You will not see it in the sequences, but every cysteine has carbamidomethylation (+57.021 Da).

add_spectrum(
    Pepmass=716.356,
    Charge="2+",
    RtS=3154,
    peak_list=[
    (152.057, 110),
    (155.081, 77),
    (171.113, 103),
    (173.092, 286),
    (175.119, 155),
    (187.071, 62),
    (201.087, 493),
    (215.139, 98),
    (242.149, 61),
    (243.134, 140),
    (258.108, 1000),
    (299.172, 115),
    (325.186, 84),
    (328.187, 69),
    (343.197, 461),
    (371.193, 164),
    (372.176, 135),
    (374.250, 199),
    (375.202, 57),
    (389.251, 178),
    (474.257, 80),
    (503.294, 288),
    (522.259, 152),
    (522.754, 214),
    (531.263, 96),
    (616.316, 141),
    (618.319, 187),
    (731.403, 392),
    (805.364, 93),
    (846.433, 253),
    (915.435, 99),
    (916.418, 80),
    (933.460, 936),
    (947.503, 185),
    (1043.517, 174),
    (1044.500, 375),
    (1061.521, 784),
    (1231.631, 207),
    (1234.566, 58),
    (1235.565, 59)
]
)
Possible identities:
* AEGIQSDLDEARK | 99%
Mods: none
Formula: C58H98N18O24
Calculated monoisotopic mass: 1430.7001 Da
Bond coverage: 9 of 12
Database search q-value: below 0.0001
Protein: ATP synthase subunit b (atpF, Q5LNH2)
Protein positions: 66-78
Interpreted peaks: {"b3": 258.108, "y8": 933.460, "y9": 1061.521, "b2": 201.087, "a4": 343.197, "y6": 731.403, "y9-NH3": 1044.500, "y4": 503.294, "a2": 173.092, "y7": 846.433, "y9-NH3++": 522.754, "y11": 1231.631, "y3": 374.250, "y5": 618.319, "y9-H2O": 1043.517, "b4": 371.193, "y9-H2O++": 522.259, "y11++": 616.316, "internal GIQ": 299.172, "internal GI": 171.113, "y9++": 531.263, "internal EG": 187.071, "internal IQ": 242.149}

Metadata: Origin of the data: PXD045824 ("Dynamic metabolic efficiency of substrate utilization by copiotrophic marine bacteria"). The study covers Alteromonas macleodii and Ruegeria pomeroyi DSS-3. Sample conditions: strain: DSS-3; material: cells; medium: glucose + acetate. Proteins were proteolysed with trypsin. Run on Orbitrap Fusion.